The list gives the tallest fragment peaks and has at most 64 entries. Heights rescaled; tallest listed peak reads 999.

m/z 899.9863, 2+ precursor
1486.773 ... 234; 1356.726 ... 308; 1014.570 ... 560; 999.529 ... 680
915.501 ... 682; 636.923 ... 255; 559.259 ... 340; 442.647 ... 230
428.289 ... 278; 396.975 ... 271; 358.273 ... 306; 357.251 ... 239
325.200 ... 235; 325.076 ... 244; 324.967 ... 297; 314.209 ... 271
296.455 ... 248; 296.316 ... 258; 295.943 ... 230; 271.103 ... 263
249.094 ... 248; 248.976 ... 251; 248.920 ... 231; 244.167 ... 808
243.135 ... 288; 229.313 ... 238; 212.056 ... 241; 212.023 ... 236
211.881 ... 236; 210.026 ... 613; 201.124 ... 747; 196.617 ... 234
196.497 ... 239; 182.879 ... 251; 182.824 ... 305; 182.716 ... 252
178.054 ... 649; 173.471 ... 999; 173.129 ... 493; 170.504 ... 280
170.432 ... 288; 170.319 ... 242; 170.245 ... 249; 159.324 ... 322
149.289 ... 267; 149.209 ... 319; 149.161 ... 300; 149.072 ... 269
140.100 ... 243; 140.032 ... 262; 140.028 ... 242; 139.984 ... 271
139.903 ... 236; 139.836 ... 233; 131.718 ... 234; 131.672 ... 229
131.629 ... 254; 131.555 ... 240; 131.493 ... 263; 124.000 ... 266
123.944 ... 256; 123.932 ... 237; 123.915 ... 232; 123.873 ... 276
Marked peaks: 244.167 -> y2 +PK; 357.251 -> y3 +L; 428.289 -> y4 +A; 915.501 -> y8; 1014.570 -> y9 +V; 1356.726 -> y12 +NDL; 201.124 -> b2 +SL; 314.209 -> b3 +I; 173.129 -> a2
Possible peptides:
  SLIENDLVDC[Carbamidomethyl]IVALPK: 99%
Modifications: carbamidomethylation on C10 | Formula: C79H135N19O26S | Theoretical neutral mass: 1797.9546 Da | Precursor mass error: +1.9 ppm | Bond coverage: 8 of 15 | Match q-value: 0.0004 | Source protein: site-specific DNA-methyltransferase (adenine-specific) (KsCSTR_08570, A0A6G7GL09) | Location: 352-367 | Observed mass: 1797.958 Da

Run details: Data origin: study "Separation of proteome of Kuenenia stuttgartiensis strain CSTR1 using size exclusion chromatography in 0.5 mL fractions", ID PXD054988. Species: Candidatus Kuenenia stuttgartensis. The sample: run type: fraction series; strain: CSTR1; material: cell extract; extract: size exclusion fraction F18 (0.5 mL); fraction: F18. Digestion of the proteins employed trypsin. Instrument: Orbitrap Fusion (fragmentation by HCD).